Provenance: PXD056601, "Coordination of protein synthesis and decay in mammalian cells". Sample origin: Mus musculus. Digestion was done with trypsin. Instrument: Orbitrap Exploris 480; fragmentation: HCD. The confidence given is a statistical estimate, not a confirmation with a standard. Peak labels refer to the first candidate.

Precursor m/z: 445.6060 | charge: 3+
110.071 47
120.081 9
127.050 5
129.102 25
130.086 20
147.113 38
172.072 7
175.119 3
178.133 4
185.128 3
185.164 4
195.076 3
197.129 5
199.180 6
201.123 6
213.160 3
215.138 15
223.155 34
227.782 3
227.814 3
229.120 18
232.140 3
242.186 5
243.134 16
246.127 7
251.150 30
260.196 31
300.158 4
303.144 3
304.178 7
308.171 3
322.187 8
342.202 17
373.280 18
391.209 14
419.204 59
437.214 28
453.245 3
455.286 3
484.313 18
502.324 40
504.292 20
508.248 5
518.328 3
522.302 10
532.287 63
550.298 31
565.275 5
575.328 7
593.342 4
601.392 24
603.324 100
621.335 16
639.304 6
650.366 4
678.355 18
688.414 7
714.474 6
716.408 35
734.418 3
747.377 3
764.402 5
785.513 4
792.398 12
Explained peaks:
147.113,y1
260.196,y2
373.280,y3
502.324,y4
601.392,y5
714.474,y6
785.513,y7
518.328,y9²⁺
300.158,b3
437.214,b4
550.298,b5
621.335,b6
734.418,b7
129.102,y1-H2O
130.086,y1-NH3
242.186,y2-H2O
484.313,y4-H2O
419.204,b4-H2O
532.287,b5-H2O
603.324,b6-H2O
716.408,b7-H2O
522.302,a5
593.342,a6
185.128,int. LA
185.164,int. LV-CO
201.123,int. VE-CO
213.160,int. LV
215.138,int. EL-CO
223.155,int. IH-CO
229.120,int. VE
243.134,int. EL
251.150,int. IH
308.171,int. GIH
322.187,int. HLA
342.202,int. LVE
455.286,int. LVEL
110.071,Imm-H
Interpretation: EGIHLALVELLK
Estimated confidence: very high
PTMs: none
Precursor mass error: -0.6 ppm
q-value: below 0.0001
From protein: Integrator complex subunit 4 (Ints4, Q8CIM8)
Residues: 481-492